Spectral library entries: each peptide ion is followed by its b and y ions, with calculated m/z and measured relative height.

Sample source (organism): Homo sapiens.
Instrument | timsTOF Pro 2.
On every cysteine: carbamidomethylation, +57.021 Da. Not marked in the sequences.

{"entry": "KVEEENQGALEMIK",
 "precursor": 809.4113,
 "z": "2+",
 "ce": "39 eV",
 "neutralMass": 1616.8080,
 "peaks": [[357.21, 942, "b3"], [391.24, 215, "y3"], [486.26, 487, "b4"], [520.28, 405, "y4"], [615.30, 658, "b5"], [633.36, 512, "y5"], [729.34, 348, "b6"], [761.42, 588, "y7"], [857.40, 999, "b7"], [914.42, 316, "b8"], [985.46, 734, "b9"], [1003.52, 455, "y9"], [1098.54, 303, "b10"], [1132.57, 291, "y10"], [1358.63, 310, "b12"], [1489.72, 247, "y13"]]}

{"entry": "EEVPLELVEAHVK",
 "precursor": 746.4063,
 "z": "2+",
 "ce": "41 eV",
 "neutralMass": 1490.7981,
 "peaks": [[358.16, 502, "b3"], [383.24, 913, "y3"], [454.28, 702, "y4"], [583.32, 999, "y5"], [682.39, 702, "y6"], [795.47, 610, "y7"], [924.51, 540, "y8"], [1037.60, 200, "y9"], [1134.65, 767, "y10"], [1233.72, 259, "y11"]]}

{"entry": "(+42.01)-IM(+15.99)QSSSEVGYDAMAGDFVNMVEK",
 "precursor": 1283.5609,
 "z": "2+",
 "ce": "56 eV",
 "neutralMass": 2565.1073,
 "peaks": [[276.16, 831, "y2"], [375.22, 999, "y3"], [506.26, 496, "y4"], [620.31, 713, "y5"], [821.33, 391, "b7"], [1038.49, 699, "y9"], [1109.53, 335, "y10"], [1240.57, 161, "y11"], [1311.61, 335, "y12"], [1528.63, 433, "b14"], [1589.70, 782, "y14"]]}

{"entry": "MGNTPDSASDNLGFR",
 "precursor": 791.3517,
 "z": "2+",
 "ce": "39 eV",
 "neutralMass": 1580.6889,
 "peaks": [[303.11, 433, "b3"], [379.21, 357, "y3"], [404.16, 999, "b4"], [492.29, 144, "y4"], [606.34, 405, "y5"], [616.24, 181, "b6"], [703.27, 76, "b7"], [721.36, 70, "y6"], [774.31, 102, "b8"], [808.39, 191, "y7"], [879.43, 345, "y8"], [966.46, 391, "y9"], [1081.49, 347, "y10"], [1090.41, 148, "b11"], [1178.54, 770, "y11"], [1203.49, 118, "b12"], [1279.59, 257, "y12"], [1450.66, 130, "y14"]]}

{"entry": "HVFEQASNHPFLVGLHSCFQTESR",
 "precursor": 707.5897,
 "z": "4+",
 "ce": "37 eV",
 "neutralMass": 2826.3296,
 "peaks": [[384.20, 131, "b3"], [391.19, 297, "y3"], [513.25, 544, "b4"], [576.25, 524, "y9++"], [620.30, 351, "y5"], [632.79, 370, "y10++"], [641.30, 343, "b5"], [704.34, 440, "b12++"], [712.34, 448, "b6"], [753.88, 486, "b13++"], [767.37, 328, "y6"], [767.38, 309, "y13++"], [782.39, 393, "b14++"], [799.37, 417, "b7"], [838.93, 999, "b15++"], [840.91, 359, "y14++"], [889.44, 366, "y15++"], [913.42, 150, "b8"], [927.40, 332, "y7"], [1014.43, 517, "y8"], [1050.48, 274, "b9"], [1058.51, 575, "y18++"], [1151.49, 270, "y9"], [1222.57, 451, "y21++"], [1321.60, 204, "y11"]]}

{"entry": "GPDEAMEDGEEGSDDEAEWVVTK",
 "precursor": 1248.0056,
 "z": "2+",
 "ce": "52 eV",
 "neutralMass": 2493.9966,
 "peaks": [[347.23, 999, "y3"], [446.30, 577, "y4"], [601.23, 810, "b6"], [632.38, 766, "y5"], [845.30, 706, "b8"], [1031.36, 706, "b10"], [1160.40, 465, "b11"], [1217.43, 887, "b12"]]}

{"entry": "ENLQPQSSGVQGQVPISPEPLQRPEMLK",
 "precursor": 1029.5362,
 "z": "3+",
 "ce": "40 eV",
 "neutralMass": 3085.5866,
 "peaks": [[357.18, 127, "b3"], [485.24, 994, "b4"], [669.37, 529, "y11++"], [710.35, 428, "b6"], [712.88, 656, "y12++"], [817.95, 439, "y14++"], [867.48, 571, "y15++"], [884.41, 127, "b8"], [960.02, 597, "y17++"], [1040.50, 270, "b10"], [1073.59, 518, "y19++"], [1102.10, 418, "y20++"], [1145.61, 999, "y21++"], [1168.56, 396, "b11"], [1189.13, 196, "y22++"], [1301.69, 544, "y24++"], [1337.72, 116, "y11"], [1452.71, 238, "b14"]]}

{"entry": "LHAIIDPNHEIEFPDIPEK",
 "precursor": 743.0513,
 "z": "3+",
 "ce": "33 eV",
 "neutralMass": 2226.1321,
 "peaks": [[251.15, 355, "b2"], [322.19, 417, "b3"], [373.21, 455, "y3"], [435.27, 847, "b4"], [486.29, 999, "y4"], [570.79, 866, "b10++"], [601.32, 279, "y5"], [627.34, 724, "b11++"], [663.38, 507, "b6"], [677.34, 544, "y11++"], [691.86, 284, "b12++"], [698.37, 597, "y6"], [734.36, 606, "y12++"], [782.89, 563, "y13++"], [840.40, 464, "y14++"], [845.44, 303, "y7"], [871.43, 459, "b15++"], [874.48, 104, "b8"], [896.94, 710, "y15++"], [927.97, 601, "b16++"], [953.48, 350, "y16++"], [974.48, 549, "y8"], [976.50, 303, "b17++"], [989.00, 824, "y17++"], [1011.54, 379, "b9"], [1087.57, 336, "y9"], [1140.58, 241, "b10"], [1216.61, 294, "y10"]]}

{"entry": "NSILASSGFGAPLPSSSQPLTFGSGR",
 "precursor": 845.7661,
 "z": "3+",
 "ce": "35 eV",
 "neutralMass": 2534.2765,
 "peaks": [[315.17, 999, "b3"], [376.19, 559, "y4"], [417.73, 194, "y8++"], [499.29, 571, "b5"], [523.26, 925, "y5"], [586.32, 240, "b6"], [624.31, 400, "y6"], [660.83, 885, "y13++"], [673.35, 440, "b7"], [765.90, 959, "y15++"], [829.93, 114, "y17++"], [834.45, 737, "y8"], [877.44, 542, "b9"], [934.46, 405, "b10"], [962.51, 291, "y9"], [1005.50, 348, "b11"], [1019.01, 502, "y21++"], [1049.54, 817, "y10"], [1054.52, 953, "y22++"], [1215.64, 263, "b13"], [1223.60, 582, "y12"], [1320.65, 205, "y13"]]}

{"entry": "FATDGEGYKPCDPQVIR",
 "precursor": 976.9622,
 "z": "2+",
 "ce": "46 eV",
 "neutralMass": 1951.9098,
 "peaks": [[219.11, 246, "b2"], [515.33, 378, "y4"], [612.38, 999, "y5"], [621.25, 78, "b6"], [678.27, 278, "b7"], [727.41, 191, "y6"], [841.34, 200, "b8"], [969.43, 388, "b9"], [984.49, 656, "y8"], [1066.48, 168, "b10"], [1112.59, 327, "y9"], [1275.65, 271, "y10"], [1332.67, 275, "y11"], [1341.54, 178, "b12"]]}

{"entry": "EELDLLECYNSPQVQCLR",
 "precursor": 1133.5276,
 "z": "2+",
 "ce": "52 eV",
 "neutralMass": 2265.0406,
 "peaks": [[448.23, 999, "y3"], [487.20, 655, "b4"], [576.29, 739, "y4"], [600.29, 506, "b5"], [675.36, 376, "y5"], [713.37, 201, "b6"], [842.41, 545, "b7"], [900.47, 902, "y7"], [987.50, 428, "y8"], [1002.44, 357, "b8"], [1101.55, 311, "y9"], [1165.51, 182, "b9"], [1366.58, 545, "b11"], [1424.64, 610, "y11"], [1553.68, 480, "y12"]]}